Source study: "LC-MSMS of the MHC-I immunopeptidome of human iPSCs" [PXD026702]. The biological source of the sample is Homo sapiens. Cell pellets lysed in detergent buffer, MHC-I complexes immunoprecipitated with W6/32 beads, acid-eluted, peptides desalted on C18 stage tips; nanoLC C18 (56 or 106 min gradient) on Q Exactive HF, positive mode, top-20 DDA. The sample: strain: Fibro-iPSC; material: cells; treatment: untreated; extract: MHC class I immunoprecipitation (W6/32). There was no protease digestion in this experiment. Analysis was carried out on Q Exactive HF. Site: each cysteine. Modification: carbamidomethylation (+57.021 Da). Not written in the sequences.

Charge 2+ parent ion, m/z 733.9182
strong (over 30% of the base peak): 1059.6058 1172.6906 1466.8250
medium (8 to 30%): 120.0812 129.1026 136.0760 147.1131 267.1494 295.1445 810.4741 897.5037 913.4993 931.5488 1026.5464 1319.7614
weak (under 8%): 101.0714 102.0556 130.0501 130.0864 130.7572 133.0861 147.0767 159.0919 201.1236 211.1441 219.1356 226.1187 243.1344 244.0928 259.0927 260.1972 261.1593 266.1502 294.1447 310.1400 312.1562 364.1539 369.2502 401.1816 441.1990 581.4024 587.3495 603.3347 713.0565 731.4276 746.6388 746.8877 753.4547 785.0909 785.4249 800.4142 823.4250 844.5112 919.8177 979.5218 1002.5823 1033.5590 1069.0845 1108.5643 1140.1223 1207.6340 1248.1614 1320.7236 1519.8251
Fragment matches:
immonium E: 102.0556
immonium F: 120.0812
y1-H2O: 129.1026
y1-NH3: 130.0864
y1: 147.1131
int. SL: 201.1236
y2: 260.1972
int. FL: 261.1593
a2: 267.1494
b2: 295.1445
y5: 603.3347
y6: 731.4276
y7: 844.5112
y8: 931.5488
b9: 979.5218
y9: 1002.5823
y10: 1059.6058
b10: 1108.5643
y11: 1172.6906
b11: 1207.6340
y12: 1319.7614
b12: 1320.7236
precursor: 1466.8250
Call: FFLGASLKDEVLK [secure]
Elemental formula: C70H111N15O19 | Calculated mass: 1465.8181 Da | Error: +2.6 ppm | Bonds covered: 12 of 12 | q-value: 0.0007